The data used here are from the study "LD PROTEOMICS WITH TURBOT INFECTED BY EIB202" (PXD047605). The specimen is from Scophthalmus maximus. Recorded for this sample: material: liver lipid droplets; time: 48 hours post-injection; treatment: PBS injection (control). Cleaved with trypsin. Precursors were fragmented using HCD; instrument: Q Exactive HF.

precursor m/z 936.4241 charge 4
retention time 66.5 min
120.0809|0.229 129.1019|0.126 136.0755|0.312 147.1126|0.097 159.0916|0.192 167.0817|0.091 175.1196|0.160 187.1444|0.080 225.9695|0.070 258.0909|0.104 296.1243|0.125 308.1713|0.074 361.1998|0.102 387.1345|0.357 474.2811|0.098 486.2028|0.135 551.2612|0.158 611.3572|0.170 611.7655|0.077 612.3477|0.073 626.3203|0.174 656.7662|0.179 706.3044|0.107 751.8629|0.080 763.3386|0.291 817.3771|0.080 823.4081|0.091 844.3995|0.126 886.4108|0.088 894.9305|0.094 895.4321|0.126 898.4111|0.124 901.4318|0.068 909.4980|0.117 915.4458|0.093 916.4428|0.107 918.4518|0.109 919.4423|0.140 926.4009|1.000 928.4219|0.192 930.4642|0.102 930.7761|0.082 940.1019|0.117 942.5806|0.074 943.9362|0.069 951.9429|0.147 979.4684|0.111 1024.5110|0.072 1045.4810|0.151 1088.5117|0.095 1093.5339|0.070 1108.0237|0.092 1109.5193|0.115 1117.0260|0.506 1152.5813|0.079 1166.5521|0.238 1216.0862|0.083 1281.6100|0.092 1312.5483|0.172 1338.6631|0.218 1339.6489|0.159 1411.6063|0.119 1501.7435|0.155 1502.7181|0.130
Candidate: LH[+57.0215]QDPDYPC[+57.0215]EVVGSWNTWYGEQDQAVHLWR, probability 0.50; or [+57.0215]-LHQDPDYPC[+57.0215]EVVGSWNTWYGEQDQAVHLWR, probability 0.25
The peaks do not settle the modification site.
Measured neutral mass: 3741.667 Da
What each peak is (first sequence): 926.4009 (b(7)), 1117.0260 (y(18)^2+), 387.1345 (internal-PC[+57.0215]E), 136.0755 (Y immonium), 763.3386 (b(6)), 1166.5521 (y(19)^2+), 1338.6631 (y(11)), 159.0916 (W immonium), 656.7662 (b(10)^2+), 1312.5483 (b(10)), 175.1196 (y(1)), 551.2612 (b(4)), 1501.7435 (y(12)), 951.9429 (y(15)^2+), 486.2028 (internal-PC[+57.0215]EV), 895.4321 (y(14)^2+ isotope), 844.3995 (y(13)^2+), 898.4111 (a(7)), 1411.6063 (b(11)), 909.4980 (y(7)), 706.3044 (b(11)^2+), 258.0909 (internal-PC[+57.0215]), 361.1998 (y(2)), 474.2811 (y(3)), 1088.5117 (y(17)^2+), 894.9305 (y(14)^2+), 1108.0237 (y(18)-H2O^2+), 1281.6100 (y(10)), 886.4108 (y(14)-NH3^2+), 1216.0862 (y(20)^2+), 1152.5813 (y(9)), 308.1713 (b(2))